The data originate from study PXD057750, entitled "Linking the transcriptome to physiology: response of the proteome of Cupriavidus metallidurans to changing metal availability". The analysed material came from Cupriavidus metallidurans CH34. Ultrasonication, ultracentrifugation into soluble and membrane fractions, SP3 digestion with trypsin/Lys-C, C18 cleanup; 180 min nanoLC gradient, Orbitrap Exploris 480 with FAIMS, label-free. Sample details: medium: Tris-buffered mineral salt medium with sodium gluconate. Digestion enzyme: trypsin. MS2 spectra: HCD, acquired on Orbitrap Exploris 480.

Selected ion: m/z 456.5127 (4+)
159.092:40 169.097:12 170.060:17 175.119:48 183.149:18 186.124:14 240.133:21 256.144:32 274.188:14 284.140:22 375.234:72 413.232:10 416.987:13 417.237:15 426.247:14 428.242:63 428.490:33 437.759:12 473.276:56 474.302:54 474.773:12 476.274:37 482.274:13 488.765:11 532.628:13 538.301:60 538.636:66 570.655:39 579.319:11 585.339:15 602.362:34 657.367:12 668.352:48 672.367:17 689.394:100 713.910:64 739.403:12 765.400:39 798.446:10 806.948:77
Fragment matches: 689.394 y6; 806.948 y13 2+; 375.234 y3; 538.636 y13 3+ 13C; 713.910 y12 2+; 428.242 y14 4+; 538.301 y13 3+; 473.276 y8 2+; 474.302 y4; 175.119 y1; 159.092 immonium W; 765.400 PWLRPD internal; 570.655 y14 3+; 476.274 y12 3+; 602.362 y5; 428.490 y14 4+ 13C; 256.144 PW-CO internal; 284.140 PW internal; 183.149 a2; 672.367 y6-NH3; 585.339 y5-NH3; 274.188 y2; 482.274 LRPD internal; 437.759 y7 2+; 657.367 y11 2+; 579.319 y10 2+
Peptide candidates:
  LPWLRPDAK[Carbamidomethyl]SQVTVR [90%]
Modified residues: carbamidomethylation on K9 | Formula: C82H135N25O22 | Calculated mass: 1822.0214 Da | Matched intensity: 82% | Cleavages seen: 13 of 14 | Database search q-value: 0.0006 | From protein: S-adenosylmethionine synthase (metK, Q1LS34) | Protein positions: 161-175 | Protein's organism: Cupriavidus metallidurans | Measured neutral mass: 1822.022 Da | Order taken from the database: P6-D7